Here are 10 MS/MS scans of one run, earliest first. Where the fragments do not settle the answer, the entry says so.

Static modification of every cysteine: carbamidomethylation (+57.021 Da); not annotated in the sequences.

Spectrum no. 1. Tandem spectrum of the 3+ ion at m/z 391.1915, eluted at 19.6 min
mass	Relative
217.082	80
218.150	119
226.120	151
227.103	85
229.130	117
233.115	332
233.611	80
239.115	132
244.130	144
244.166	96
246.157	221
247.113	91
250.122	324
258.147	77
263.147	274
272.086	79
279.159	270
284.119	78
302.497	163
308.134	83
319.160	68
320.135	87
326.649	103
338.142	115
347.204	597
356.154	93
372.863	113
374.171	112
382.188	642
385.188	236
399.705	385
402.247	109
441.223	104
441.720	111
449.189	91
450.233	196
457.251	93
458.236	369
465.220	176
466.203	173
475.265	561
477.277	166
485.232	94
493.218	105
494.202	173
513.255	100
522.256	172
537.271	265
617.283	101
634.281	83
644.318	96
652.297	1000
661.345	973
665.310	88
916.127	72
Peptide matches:
  QGSTHWQTAR - firm
Chemical formula: C49H74N18O16
Theoretical neutral mass: 1170.5530 Da
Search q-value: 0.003
Annotation:
661.345	y5
347.204	y3
475.265	y4
399.705	y6^2
458.236	y4-NH3
385.188	prec-H2O^3
246.157	y2
450.233	y7^2
494.202	b5-NH3
522.256	y9^2
239.115	int. TH
229.130	y2-NH3
374.171	b4
441.720	y7-NH3^2
493.218	b5-H2O
441.223	y7-H2O^2
513.255	y9-H2O^2
644.318	y5-NH3
485.232	y8-NH3^2
457.251	y4-H2O
356.154	b4-H2O
247.113	b5-H2O^2

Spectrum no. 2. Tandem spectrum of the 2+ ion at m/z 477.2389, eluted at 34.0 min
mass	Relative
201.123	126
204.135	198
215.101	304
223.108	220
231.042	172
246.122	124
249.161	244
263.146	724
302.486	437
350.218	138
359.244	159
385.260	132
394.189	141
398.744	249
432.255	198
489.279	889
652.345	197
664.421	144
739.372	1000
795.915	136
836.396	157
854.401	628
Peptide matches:
  VDSYGGSLR - firm
Chemical formula: C40H64N12O15
Theoretical neutral mass: 952.4614 Da
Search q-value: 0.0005
Annotation:
739.372	y7
489.279	y5
854.401	y8
215.101	b2
432.255	y4
652.345	y6
836.396	y8-H2O
201.123	int. SL

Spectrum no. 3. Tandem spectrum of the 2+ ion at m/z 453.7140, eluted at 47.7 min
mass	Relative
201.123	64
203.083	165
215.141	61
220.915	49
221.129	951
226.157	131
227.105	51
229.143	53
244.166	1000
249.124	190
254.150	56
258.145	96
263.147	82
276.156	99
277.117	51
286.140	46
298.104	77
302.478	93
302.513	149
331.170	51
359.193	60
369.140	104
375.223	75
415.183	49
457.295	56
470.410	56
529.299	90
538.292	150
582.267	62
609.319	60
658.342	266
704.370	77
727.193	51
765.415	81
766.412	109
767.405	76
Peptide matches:
  (pyro)-QADAYVEK - good
Chemical formula: C40H59N9O15
Theoretical neutral mass: 905.4131 Da
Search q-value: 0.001
Annotation:
538.292	y4
369.140	b4
276.156	y2
258.145	y2-H2O
298.104	b3
375.223	y3
609.319	y5

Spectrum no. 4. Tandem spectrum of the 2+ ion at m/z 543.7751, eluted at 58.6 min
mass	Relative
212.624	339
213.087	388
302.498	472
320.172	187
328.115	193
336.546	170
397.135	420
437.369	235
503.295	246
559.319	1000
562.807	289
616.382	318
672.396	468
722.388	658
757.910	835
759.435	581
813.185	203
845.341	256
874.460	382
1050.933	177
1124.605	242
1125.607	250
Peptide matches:
  DPDSISSPIR - good
Chemical formula: C45H75N13O18
Theoretical neutral mass: 1085.5353 Da
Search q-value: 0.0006
Annotation:
559.319	y5
759.435	y7
672.396	y6
397.135	b4-H2O
213.087	b2
874.460	y8
328.115	b3

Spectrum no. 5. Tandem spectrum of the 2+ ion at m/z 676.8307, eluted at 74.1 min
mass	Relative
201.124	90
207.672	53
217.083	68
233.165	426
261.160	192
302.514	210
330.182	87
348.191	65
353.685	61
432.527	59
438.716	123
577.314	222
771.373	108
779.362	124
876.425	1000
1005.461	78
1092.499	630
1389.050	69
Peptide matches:
  FLSEPSDAVTMR - good
Chemical formula: C58H93N15O20S
Theoretical neutral mass: 1351.6442 Da
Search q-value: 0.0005
Annotation:
876.425	y8
1092.499	y10
233.165	a2
577.314	y5
261.160	b2
438.716	y8^2
201.124	int. LS
330.182	b3-H2O
1005.461	y9
217.083	int. SE
348.191	b3

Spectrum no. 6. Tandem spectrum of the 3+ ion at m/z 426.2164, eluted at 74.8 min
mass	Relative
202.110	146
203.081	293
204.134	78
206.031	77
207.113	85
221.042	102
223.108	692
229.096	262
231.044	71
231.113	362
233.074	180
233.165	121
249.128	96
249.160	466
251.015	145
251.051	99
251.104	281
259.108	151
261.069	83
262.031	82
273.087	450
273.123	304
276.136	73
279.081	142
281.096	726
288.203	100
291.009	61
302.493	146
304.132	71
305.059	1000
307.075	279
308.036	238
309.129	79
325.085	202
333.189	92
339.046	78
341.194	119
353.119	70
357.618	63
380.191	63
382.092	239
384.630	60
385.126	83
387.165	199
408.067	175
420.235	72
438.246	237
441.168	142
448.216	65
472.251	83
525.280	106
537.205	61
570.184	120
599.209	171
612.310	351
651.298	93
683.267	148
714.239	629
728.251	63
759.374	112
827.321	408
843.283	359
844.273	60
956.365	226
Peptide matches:
  EFQLFSSPHGK - good
Chemical formula: C59H85N15O17
Theoretical neutral mass: 1275.6248 Da
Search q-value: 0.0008
Annotation:
612.310	y6
438.246	y4
387.165	b3-H2O
259.108	b2-H2O
341.194	y3
759.374	y7
525.280	y5
204.134	y2
420.235	y4-H2O
380.191	y7^2

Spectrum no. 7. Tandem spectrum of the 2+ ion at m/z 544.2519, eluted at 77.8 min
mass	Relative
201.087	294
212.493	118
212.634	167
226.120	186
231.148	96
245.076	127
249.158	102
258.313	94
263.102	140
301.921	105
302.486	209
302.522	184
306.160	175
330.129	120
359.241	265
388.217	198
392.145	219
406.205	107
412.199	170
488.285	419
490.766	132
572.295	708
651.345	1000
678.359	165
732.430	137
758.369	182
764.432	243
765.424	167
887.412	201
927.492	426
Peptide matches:
  AEEWPWNR - good
Chemical formula: C50H66N14O14
Theoretical neutral mass: 1086.4883 Da
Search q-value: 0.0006
Annotation:
572.295	y4
201.087	b2
887.412	y6
758.369	y5
330.129	b3

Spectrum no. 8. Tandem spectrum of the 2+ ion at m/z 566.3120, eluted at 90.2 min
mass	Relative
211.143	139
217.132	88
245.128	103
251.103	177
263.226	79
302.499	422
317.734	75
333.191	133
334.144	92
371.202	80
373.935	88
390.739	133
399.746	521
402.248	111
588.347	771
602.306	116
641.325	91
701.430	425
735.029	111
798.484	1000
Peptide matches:
  ADFPLSVVQR - good
Chemical formula: C51H82N14O15
Theoretical neutral mass: 1130.6084 Da
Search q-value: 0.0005
Annotation:
798.484	y7
588.347	y5
399.746	y7^2
701.430	y6
211.143	int. PL
390.739	y7-H2O^2
402.248	y3
245.128	int. FP
334.144	b3
217.132	int. FP-CO

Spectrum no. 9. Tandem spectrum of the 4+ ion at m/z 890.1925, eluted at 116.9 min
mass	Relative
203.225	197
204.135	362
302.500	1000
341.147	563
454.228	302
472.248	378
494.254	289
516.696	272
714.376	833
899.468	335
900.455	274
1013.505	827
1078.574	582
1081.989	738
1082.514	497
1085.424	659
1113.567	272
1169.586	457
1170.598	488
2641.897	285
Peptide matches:
  EDKVPGPLEIPSGMEDAGPGADIIGVNGQGPNLEGK - tentative
Annotation:
714.376	y7
1013.505	y10
1081.989	b22^2
1078.574	b10
341.147	int. DAGP
1170.598	y12 13C
1169.586	y12
472.248	b4
204.135	y2
899.468	y9
454.228	b4-H2O

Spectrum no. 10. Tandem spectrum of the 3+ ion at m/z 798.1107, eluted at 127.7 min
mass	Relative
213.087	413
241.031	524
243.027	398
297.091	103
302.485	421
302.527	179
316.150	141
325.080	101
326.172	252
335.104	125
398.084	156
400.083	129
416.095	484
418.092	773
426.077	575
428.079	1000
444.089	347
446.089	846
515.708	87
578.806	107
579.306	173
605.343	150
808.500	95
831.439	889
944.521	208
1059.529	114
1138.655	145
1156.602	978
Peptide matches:
  SLDLTGPLLLGGVPDLPESFPVR - good
Chemical formula: C110H178N26O33
Theoretical neutral mass: 2391.3050 Da
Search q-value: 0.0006
Annotation:
1156.602	y10
831.439	y7
326.172	int. PDL
944.521	y8
605.343	y5
316.150	b3
578.806	y10^2

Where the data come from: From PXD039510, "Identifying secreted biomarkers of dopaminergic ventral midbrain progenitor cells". Derived from Homo sapiens. The sample: method: label-free LC-MS/MS, Q Exactive HF-X. The proteins underwent trypsin digestion. How were the ions fragmented? By HCD.